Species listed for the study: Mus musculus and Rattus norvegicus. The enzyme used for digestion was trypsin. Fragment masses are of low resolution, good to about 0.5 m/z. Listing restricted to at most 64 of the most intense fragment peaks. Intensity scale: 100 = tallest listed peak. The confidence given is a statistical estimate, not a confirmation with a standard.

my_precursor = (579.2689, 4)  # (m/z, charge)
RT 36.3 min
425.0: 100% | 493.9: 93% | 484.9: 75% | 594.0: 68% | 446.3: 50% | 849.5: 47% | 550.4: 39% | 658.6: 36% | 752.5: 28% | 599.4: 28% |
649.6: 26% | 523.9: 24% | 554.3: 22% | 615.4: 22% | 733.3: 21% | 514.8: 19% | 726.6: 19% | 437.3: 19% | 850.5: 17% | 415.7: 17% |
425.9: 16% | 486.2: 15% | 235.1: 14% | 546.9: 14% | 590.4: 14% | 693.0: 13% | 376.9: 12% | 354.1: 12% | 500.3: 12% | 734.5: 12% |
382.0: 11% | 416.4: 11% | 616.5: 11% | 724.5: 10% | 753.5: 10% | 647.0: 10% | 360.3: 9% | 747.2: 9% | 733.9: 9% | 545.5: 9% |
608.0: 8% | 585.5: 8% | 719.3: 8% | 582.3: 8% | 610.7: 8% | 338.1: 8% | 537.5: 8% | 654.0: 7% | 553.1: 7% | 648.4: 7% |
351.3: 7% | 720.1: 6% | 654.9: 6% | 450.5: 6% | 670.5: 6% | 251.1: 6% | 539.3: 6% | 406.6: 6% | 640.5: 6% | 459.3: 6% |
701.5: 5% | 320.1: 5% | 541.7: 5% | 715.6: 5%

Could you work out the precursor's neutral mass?
2313.046 Da, the result of (m/z minus 1.00728) times 4.

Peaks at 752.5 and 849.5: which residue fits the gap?
Peak-to-peak difference 97.0; matches proline (P), residue mass 97.1.

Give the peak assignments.
354.1: b3 | 360.3: b6++ | 376.9: y6++ or b9+++ | 425.0: b7++ | 493.9: y8++ | 500.3: b8++ | 550.4: y9++ | 582.3: b5 | 594.0: y10++ | 599.4: b10-H2O++ | 615.4: y5 | 616.5: y5 isotope | 658.6: y11++ | 719.3: b6 | 726.6: y18+++ | 733.3: b12++ | 752.5: y6 | 753.5: y6 isotope | 849.5: y7

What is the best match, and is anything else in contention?
HTDLDHEC[Trioxidation]ESIHPHEVVLR, probability 90%

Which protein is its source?
Neuroligin-1 (Nlgn1, Q99K10, Mus musculus), residues 757 to 775 (not unique: other genes encoding it, 1).

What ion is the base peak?
m/z 425.0 is b7++: the first 7 residues (HTDLDHE), charge 2+.